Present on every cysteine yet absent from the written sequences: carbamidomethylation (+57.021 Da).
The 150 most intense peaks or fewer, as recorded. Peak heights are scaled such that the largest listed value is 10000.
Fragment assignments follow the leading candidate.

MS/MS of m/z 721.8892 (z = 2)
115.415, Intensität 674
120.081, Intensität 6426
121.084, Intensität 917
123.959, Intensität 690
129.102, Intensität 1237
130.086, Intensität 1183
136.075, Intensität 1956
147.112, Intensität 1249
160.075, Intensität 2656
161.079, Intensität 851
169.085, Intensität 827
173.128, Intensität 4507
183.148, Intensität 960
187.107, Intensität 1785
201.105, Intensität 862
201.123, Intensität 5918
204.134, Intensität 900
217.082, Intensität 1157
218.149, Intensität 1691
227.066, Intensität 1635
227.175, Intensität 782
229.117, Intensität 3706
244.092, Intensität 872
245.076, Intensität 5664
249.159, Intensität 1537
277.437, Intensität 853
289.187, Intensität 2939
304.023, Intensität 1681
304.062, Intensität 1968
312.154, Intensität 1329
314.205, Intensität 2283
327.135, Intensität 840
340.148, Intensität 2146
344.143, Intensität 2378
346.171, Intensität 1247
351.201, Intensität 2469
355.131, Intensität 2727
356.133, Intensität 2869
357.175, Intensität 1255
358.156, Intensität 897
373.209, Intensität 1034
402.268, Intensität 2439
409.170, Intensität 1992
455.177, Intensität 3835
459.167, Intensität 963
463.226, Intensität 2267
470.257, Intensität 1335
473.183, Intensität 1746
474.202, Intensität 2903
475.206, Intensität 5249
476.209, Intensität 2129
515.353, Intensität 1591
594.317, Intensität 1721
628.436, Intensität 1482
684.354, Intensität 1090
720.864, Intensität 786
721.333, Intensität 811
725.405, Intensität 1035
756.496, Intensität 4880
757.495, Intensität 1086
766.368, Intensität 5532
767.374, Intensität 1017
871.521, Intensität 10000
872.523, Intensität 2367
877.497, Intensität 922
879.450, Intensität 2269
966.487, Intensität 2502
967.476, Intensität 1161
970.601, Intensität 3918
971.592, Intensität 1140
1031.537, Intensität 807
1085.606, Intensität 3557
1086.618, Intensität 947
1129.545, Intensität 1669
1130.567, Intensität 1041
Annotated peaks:
* 147.112 = y1 +K
* 218.149 = y2 +A
* 289.187 = y3 +A
* 402.268 = y4 +L
* 515.353 = y5 +L
* 628.436 = y6 +L
* 756.496 = y8 +GA
* 871.521 = y9 +D
* 970.601 = y10 +V
* 1085.606 = y11 +D
* 245.076 = b2 +ED
* 358.156 = b3 +L
* 473.183 = b4 +D
* 129.102 = y1-H2O
* 130.086 = y1-NH3
* 201.123 = y2-NH3
* 227.066 = b2-H2O
* 340.148 = b3-H2O
* 455.177 = b4-H2O
* 217.082 = a2
* 244.092 = internal-DGA
* 344.143 = internal-DLD
* 357.175 = internal-DGAL
* 757.495 = y8 M+1
* 872.523 = y9 M+1
* 1086.618 = y11 M+1
Peptide call: EDLDVDGALLLAAK
Reliability: firm, 99%
Modified residues: none
Monoisotopic mass: 1441.7664 Da
Precursor mass error: -1.8 ppm
Share of listed intensity explained: 43%
Bonds covered: 11 of 13
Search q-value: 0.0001
Protein: Proteasome subunit alpha type (TGME49_239500, A0A125YQC4)
Location: 181-194
Taxon: Toxoplasma gondii
Measured neutral mass: 1441.764 Da
Residues the ladder does not order: E1-D2, G7-A8

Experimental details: The sample material stems from Toxoplasma gondii. Proteins were proteolysed with trypsin. The mass spectrometer used for acquisition was Q Exactive HF.